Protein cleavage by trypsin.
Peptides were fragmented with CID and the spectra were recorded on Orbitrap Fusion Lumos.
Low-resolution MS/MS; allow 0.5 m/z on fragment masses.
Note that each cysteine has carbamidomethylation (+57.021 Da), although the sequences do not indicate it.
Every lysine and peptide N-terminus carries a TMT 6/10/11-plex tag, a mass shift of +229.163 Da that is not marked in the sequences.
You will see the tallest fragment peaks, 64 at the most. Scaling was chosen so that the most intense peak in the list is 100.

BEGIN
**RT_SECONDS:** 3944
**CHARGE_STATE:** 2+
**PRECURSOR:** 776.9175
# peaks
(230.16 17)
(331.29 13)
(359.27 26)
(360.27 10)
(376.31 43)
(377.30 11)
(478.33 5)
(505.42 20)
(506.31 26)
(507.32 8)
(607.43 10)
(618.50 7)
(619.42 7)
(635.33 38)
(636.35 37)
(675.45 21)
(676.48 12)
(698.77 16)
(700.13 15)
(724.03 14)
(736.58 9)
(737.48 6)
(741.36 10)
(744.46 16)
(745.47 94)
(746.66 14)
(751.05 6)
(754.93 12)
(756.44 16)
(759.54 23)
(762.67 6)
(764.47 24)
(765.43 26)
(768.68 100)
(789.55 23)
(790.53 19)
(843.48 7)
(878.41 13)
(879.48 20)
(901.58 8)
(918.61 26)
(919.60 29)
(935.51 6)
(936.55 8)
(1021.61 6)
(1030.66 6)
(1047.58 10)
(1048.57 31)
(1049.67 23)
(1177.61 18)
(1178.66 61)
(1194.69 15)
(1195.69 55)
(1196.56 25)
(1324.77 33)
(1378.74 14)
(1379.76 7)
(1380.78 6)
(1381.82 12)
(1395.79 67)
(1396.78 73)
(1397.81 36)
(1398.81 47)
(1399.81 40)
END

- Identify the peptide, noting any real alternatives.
  1. EFEENGLEK | 0.99

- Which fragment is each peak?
  376.31 → y1
635.33 → b3
1048.57 → b7
918.61 → y6
359.27 → b1
506.31 → b2
764.47 → b4
1049.67 → b7 isotope
789.55 → y5
675.45 → y4
505.42 → y2
1177.61 → b8
1194.69 → y8
331.29 → a1
878.41 → b5
676.48 → y4 isotope
377.30 → y1 isotope
607.43 → a3
1047.58 → y7
507.32 → b2 isotope
901.58 → y6-NH3
618.50 → y3
935.51 → b6
478.33 → a2

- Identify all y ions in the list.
  y1, y2, y3, y4, y5, y6, y7 and y8.

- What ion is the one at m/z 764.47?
  It is b4 at m/z 764.47: the first 4 residues (EFEE), charge 1+.

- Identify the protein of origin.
  17S U2 SnRNP complex component HTATSF1 (HTATSF1, O43719), residues 564 to 572.